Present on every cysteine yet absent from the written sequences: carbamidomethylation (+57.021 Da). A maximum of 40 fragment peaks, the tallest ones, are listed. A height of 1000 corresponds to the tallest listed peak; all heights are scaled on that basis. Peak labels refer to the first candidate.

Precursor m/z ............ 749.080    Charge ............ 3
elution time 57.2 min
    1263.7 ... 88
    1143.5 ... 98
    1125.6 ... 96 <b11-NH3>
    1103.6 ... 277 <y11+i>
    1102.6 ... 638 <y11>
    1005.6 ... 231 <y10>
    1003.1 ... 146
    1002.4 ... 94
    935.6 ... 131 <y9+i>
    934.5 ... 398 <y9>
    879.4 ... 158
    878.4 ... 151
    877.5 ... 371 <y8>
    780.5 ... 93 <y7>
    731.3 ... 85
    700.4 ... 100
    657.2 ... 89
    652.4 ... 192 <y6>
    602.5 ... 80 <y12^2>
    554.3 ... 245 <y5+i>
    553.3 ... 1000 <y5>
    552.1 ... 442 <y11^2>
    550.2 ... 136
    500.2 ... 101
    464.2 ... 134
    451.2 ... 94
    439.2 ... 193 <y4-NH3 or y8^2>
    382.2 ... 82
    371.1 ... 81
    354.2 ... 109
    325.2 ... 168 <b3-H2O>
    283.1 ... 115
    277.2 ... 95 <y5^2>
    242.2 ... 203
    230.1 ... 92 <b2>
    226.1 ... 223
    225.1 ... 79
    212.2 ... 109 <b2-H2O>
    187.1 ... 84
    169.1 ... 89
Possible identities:
#1 QTLPRGGPAYTPAGPQVPPLAR as its M+1 isotope - toss-up
Measured neutral mass: 2244.218 Da (M+1 peak)

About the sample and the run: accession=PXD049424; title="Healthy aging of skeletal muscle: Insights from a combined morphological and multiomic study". The analysed material came from Homo sapiens. Conditions of this sample: material: skeletal muscle biopsy; clinical group: healthy (no neuromuscular disorder); extract: whole tissue protein lysate, tryptic digest. The protease here was trypsin. Data were collected with HCD fragmentation on Orbitrap Fusion Lumos. Expect fragment mass errors of up to 0.5 m/z.